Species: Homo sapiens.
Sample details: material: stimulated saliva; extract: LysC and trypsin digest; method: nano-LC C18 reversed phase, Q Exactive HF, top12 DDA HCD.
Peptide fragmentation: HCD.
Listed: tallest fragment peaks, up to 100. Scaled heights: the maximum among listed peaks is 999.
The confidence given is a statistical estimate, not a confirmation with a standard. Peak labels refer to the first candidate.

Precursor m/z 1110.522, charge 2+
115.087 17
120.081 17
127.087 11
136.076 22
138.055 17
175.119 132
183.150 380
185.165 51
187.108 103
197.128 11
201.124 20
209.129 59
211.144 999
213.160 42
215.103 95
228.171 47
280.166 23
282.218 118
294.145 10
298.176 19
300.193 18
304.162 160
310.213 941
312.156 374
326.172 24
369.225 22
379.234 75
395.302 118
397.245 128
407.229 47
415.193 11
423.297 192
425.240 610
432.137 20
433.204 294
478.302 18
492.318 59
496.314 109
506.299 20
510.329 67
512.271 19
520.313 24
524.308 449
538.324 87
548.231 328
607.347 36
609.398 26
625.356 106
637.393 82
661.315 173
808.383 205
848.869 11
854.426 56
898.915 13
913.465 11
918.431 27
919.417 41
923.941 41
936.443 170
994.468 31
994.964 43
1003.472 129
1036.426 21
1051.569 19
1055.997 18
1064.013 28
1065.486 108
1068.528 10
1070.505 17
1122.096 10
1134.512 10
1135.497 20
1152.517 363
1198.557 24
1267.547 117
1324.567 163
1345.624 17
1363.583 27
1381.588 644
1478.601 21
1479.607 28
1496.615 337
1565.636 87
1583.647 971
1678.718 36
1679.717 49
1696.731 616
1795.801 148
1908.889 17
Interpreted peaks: 175.119 [y1+] | 304.162 [y2+] | 433.204 [y3+] | 548.231 [y4+] | 661.315 [y5+] | 808.383 [y6+] | 936.443 [y7+] | 1065.486 [y8+] | 1152.517 [y9+] | 1267.547 [y10+] | 1324.567 [y11+] | 1381.588 [y12+] | 1496.615 [y13+] | 1583.647 [y14+] | 1696.731 [y15+] | 848.869 [y15++] | 1795.801 [y16+] | 1908.889 [y17+] | 1003.472 [y18++] | 215.103 [b2+] | 312.156 [b3+] | 425.240 [b4+] | 524.308 [b5+] | 637.393 [b6+] | 1068.528 [b11+] | 415.193 [y3-H2O+] | 918.431 [y7-H2O+] | 919.417 [y7-NH3+] | 1134.512 [y9-H2O+] | 1135.497 [y9-NH3+] | 1363.583 [y12-H2O+] | 1478.601 [y13-H2O+] | 1565.636 [y14-H2O+] | 1678.718 [y15-H2O+] | 1679.717 [y15-NH3+] | 994.468 [y18-H2O++] | 994.964 [y18-NH3++] | 294.145 [b3-H2O+] | 407.229 [b4-H2O+] | 506.299 [b5-H2O+] | 187.108 [a2+] | 397.245 [a4+] | 496.314 [a5+] | 609.398 [a6+] | 183.150 [int(PL-CO)] | 185.165 [int(LV-CO)] | 197.128 [int(VP)] | 201.124 [int(IS)] | 211.144 [int(PL)] | 213.160 [int(LV)] | 300.193 [int(VIS)] | 310.213 [int(VPL)] | 423.297 [int(PLVI)] | 510.329 [int(PLVIS)] | 625.356 [int(PLVISD)] | 120.081 [immonium F] | 1479.607 [y13-H2O+ iso1]
Putative peptide: DVPLVISDGGDSEQFIDEER - 80% / DVPLVISDGGDSEQFLDEER - 15%